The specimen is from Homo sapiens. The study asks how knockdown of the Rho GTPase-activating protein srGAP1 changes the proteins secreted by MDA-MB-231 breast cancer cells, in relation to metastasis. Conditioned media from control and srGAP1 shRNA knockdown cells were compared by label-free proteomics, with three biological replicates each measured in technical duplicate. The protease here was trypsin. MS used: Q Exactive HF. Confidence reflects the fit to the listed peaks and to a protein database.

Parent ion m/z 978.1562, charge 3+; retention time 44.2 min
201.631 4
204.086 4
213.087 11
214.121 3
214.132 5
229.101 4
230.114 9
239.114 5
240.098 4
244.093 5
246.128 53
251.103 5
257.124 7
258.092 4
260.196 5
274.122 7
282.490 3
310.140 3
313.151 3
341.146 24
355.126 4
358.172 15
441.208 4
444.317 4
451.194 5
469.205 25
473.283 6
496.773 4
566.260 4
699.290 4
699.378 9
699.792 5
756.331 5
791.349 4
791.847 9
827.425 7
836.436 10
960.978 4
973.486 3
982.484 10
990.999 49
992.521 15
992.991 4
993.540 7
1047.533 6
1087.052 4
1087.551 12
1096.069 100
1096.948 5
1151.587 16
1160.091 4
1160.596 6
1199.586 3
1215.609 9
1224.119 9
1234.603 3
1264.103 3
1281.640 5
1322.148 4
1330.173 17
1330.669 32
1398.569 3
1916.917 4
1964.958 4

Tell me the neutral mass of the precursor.
A neutral mass of 2931.447 Da follows from (m/z − 1.00728) × 3.

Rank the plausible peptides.
C[Carbamidomethyl]LPDQQPIPTETFQVADRHPEVAQR
How sure: 99%

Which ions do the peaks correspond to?
473.28 [y4], 699.38 [y6], 836.44 [y7], 496.77 [y8++], 827.43 [y14++], 991.00 [y17++], 1047.53 [y18++], 1096.07 [y19++], 1160.09 [y20++], 1224.12 [y21++], 1281.64 [y22++], 1330.17 [y23++], 274.12 [b2], 1160.60 [y10-H2O], 982.48 [y17-NH3++], 1087.05 [y19-H2O++], 1087.55 [y19-NH3++], 1151.59 [y20-NH3++], 1215.61 [y21-NH3++], 246.13 [a2], 213.09 [internal PD], 244.09 [internal DQ], 257.12 [internal QQ], 341.15 [internal PDQ], 469.21 [internal PDQQ], 566.26 [internal PDQQP], 1330.67 [y23++ isotope]

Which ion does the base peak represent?
m/z: 1096.069 | Ion: y19++ | Description: the last 19 residues (PIPTETFQVADRHPEVAQR), charge 2+

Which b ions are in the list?
b2.

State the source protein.
Semaphorin-7A (SEMA7A, O75326), residues 366 to 390.